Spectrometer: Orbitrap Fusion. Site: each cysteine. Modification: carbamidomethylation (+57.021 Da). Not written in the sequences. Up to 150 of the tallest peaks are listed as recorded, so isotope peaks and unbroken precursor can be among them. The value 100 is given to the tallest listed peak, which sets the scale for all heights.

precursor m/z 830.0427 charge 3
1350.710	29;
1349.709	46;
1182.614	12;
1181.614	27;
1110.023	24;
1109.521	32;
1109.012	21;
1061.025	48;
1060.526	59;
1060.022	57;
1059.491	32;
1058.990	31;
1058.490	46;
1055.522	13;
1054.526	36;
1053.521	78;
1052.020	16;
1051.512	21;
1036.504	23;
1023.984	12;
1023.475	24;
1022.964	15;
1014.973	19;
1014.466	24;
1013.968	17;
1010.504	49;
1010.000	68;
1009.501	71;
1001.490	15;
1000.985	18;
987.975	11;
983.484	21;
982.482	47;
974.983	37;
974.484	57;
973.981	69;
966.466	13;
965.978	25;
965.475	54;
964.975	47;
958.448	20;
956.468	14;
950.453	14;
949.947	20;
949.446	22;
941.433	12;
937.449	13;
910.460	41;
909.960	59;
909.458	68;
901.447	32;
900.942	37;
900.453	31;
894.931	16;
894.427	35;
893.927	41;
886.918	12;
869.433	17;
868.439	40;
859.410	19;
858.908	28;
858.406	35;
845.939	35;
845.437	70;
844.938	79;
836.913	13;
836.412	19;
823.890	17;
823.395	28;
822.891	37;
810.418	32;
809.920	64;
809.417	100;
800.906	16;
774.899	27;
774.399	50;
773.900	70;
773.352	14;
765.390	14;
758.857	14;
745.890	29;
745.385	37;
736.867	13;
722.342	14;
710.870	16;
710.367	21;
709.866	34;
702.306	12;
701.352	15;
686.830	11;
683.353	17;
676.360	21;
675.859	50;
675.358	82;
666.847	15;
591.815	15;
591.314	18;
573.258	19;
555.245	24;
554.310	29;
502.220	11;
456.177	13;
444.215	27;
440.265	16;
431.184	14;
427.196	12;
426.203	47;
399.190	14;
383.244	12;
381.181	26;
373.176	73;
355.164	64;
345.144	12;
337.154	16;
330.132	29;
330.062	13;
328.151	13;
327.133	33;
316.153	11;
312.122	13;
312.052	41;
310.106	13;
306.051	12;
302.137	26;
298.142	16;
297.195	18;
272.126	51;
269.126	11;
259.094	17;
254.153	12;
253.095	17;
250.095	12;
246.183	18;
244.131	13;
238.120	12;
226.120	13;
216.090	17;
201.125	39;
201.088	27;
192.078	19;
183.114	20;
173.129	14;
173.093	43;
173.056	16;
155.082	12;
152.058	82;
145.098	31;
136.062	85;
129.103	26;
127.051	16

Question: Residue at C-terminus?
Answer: Residue: lysine (K).

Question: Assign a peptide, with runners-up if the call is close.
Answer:
- GDVTAEEAAGAS(ph)PAKANGQENGHVK, very high

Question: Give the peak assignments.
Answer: 246.183: y2, 383.244: y3, 440.265: y4, 554.310: y5, 683.353: y6, 868.439: y8, 982.482: y9, 1053.521: y10, 1181.614: y11, 591.314: y11^2+, 1349.709: y13, 675.358: y13^2+, 758.857: y14^2+, 822.891: y16^2+, 858.406: y17^2+, 893.927: y18^2+, 958.448: y19^2+, 1022.964: y20^2+, 1058.490: y21^2+, 1109.012: y22^2+, 173.056: b2, 272.126: b3, 373.176: b4, 444.215: b5, 573.258: b6, 702.306: b7, 129.103: y1-18, 1036.504: y10-17, 666.847: y13-17^2+, 709.866: y14-98^2+, 745.385: y15-98^2+, 773.900: y16-98^2+, 809.417: y17-98^2+, 844.938: y18-98^2+, 909.458: y19-98^2+, 949.446: y19-18^2+, 973.981: y20-98^2+, 1013.968: y20-18^2+, 1014.466: y20-17^2+, 1009.501: y21-98^2+, 1060.022: y22-98^2+, 355.164: b4-18, 426.203: b5-18, 555.245: b6-18, 244.131: a3, 145.098: int. TA-28, 155.082: int. TA-18, 173.093: int. TA, 173.129: int. VT-28, 183.114: int. VT-18, 201.088: int. AE, 201.125: int. VT, 259.094: int. EE, 297.195: int. PAK, 298.142: int. DVT-18, 302.137: int. TAE, 312.122: int. AEE-18, 316.153: int. DVT, 330.132: int. AEE, 431.184: int. TAEE, 591.815: y11^2+ M+1, 675.859: y13^2+ M+1, 676.360: y13^2+ M+2, 710.367: y14-98^2+ M+1, 710.870: y14-98^2+ M+2, 745.890: y15-98^2+ M+1, 774.399: y16-98^2+ M+1, 774.899: y16-98^2+ M+2, 809.920: y17-98^2+ M+1, 810.418: y17-98^2+ M+2, 823.395: y16^2+ M+1, 823.890: y16^2+ M+2, 845.437: y18-98^2+ M+1, 845.939: y18-98^2+ M+2, 858.908: y17^2+ M+1, 859.410: y17^2+ M+2, 869.433: y8 M+1, 894.427: y18^2+ M+1, 894.931: y18^2+ M+2, 909.960: y19-98^2+ M+1, 910.460: y19-98^2+ M+2, 949.947: y19-18^2+ M+1, 950.453: y19-18^2+ M+2, 974.484: y20-98^2+ M+1, 974.983: y20-98^2+ M+2, 983.484: y9 M+1, 1010.000: y21-98^2+ M+1, 1010.504: y21-98^2+ M+2, 1014.973: y20-17^2+ M+1, 1023.475: y20^2+ M+1, 1023.984: y20^2+ M+2, 1054.526: y10 M+1, 1055.522: y10 M+2, 1058.990: y21^2+ M+1, 1059.491: y21^2+ M+2, 1060.526: y22-98^2+ M+1, 1061.025: y22-98^2+ M+2, 1109.521: y22^2+ M+1, 1110.023: y22^2+ M+2, 1182.614: y11 M+1, 1350.710: y13 M+1

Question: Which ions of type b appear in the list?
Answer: b2, b3, b4, b5, b6 and b7.